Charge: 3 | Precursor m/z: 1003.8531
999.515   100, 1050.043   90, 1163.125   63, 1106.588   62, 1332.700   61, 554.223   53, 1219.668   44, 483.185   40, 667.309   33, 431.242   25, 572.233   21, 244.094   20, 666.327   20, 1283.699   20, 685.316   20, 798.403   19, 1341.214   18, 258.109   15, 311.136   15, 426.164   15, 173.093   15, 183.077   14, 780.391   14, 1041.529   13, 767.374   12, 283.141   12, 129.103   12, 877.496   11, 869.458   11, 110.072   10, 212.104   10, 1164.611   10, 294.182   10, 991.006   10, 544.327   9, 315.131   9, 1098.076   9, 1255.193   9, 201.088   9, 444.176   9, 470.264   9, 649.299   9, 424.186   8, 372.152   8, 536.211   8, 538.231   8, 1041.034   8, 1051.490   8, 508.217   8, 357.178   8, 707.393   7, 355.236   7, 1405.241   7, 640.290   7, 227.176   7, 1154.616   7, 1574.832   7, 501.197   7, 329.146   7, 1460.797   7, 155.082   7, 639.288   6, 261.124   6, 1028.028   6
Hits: {"EAGADGALLITPYYNKPTQEGLYLHFK": "near certain"}
Calculated monoisotopic mass: 3008.5284 Da
Cleavages seen: 19 of 26
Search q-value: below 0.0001
Annotated peaks: Imm-H (110.072); y_1-H2O (129.103); a_2 (173.093); b_2-H2O (183.077); b_2 (201.088); internal LL (227.176); internal GAD (244.094); b_3 (258.109); internal PY (261.124); y_2 (294.182); b_4-H2O (311.136); internal QEG (315.131); b_4 (329.146); internal GALL (355.236); internal DGAL (357.178); internal PYY (424.186); b_5-H2O (426.164); y_3 (431.242); b_5 (444.176); b_6-H2O (483.185); b_6 (501.197); internal PYYN (538.231); y_4 (544.327); b_7-H2O (554.223); b_7 (572.233); internal PYYNK (666.327); b_8-H2O (667.309); b_8 (685.316); y_5 (707.393); b_9-H2O (780.391); b_9 (798.403); y_14^2+ (869.458); y_7 (877.496); y_16-NH3^2+ (991.006); y_16^2+ (999.515); y_17-H2O^2+ (1041.034); y_17-NH3^2+ (1041.529); y_17^2+ (1050.043); y_18-NH3^2+ (1098.076); y_18^2+ (1106.588); y_19-NH3^2+ (1154.616); y_19^2+ (1163.125); y_20^2+ (1219.668); y_21^2+ (1255.193); y_22^2+ (1283.699); y_11 (1332.700); y_23^2+ (1341.214); y_25^2+ (1405.241); y_12 (1460.797); y_13 (1574.832)

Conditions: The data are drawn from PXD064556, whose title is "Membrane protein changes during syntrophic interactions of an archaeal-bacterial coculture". The study covers Nitratidesulfovibrio vulgaris str. Hildenborough and Methanococcus maripaludis S2. Sample details: material: whole cells; medium: CCMA medium, anaerobic, 37 °C; time: stationary phase. Enzyme: trypsin. Peptides were fragmented with HCD and the spectra were recorded on Orbitrap Exploris 480.